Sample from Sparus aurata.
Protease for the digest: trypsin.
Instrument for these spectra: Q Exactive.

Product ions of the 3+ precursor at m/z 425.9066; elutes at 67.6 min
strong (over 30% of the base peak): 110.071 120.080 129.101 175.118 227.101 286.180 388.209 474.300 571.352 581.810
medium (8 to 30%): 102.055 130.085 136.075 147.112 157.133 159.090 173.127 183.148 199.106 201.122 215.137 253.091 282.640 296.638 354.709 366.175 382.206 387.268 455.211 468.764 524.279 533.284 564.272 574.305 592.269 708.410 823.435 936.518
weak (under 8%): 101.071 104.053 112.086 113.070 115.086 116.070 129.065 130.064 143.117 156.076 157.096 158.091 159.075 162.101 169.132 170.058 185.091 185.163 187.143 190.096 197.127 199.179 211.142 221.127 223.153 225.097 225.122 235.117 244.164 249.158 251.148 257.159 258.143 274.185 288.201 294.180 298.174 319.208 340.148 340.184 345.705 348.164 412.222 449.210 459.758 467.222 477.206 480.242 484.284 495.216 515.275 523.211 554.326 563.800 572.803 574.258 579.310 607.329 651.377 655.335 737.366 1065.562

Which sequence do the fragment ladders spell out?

A precursor at m/z 425.9066 with charge 3+ means a neutral mass of 1274.698 Da.

Start at 19.018 (water plus a proton) and follow the y series from the C-terminus:
y1 175.118: +156.100 = R
y2 274.185: +99.067 = V
y3 387.268: +113.083 = L/I
y4 474.300: +87.032 = S
y5 571.352: +97.052 = P
y6 708.410: +137.058 = H
y7 823.435: +115.025 = D
y8 936.518: +113.083 = L/I
y9 1065.562: +129.044 = E
Between the last y ion and the whole peptide (MH+): 210.14 = possibly L/I + P (order not shown)

The b series goes from the N-terminus, and its starting value is a proton (1.007):
b2 211.142: +210.135 = possibly L/I + P (order not shown)
b3 340.184: +129.042 = E

So far the sequence reads [210.135 Da]ELDHPSLVR, with masses in place of the unread parts. Read L as L or I.

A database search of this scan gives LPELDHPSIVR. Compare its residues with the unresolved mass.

210.135: LP, 210.137 by calculation
Peptide mass: 1274.698 Da (calculated).

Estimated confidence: 99%
Explained peaks: 102.055 E immonium | 110.071 H immonium | 112.086 R-17 immonium | 157.096 internal PS-28 | 158.091 y1-17 | 173.127 internal SI-28 | 175.118 y1 | 183.148 a2 | 185.091 internal PS | 199.106 internal PE-28 | 201.122 internal SI | 211.142 b2 | 225.097 internal DH-28 | 227.101 internal PE | 235.117 internal HP | 253.091 internal DH | 257.159 y2-17 | 274.185 y2 | 286.180 y5^2+ | 298.174 internal PSI | 340.184 b3 | 345.705 y6-18^2+ | 354.709 y6^2+ | 366.175 internal LDH | 387.268 y3 | 388.209 y10^3+ | 412.222 y7^2+ | 455.211 internal PELD | 459.758 y8-18^2+ | 468.764 y8^2+ | 474.300 y4 | 495.216 internal ELDH | 524.279 y9-18^2+ | 533.284 y9^2+ | 554.326 y5-17 | 571.352 y5 | 572.803 y10-18^2+ | 581.810 y10^2+ | 592.269 internal PELDH | 708.410 y6 | 823.435 y7 | 936.518 y8 | 1065.562 y9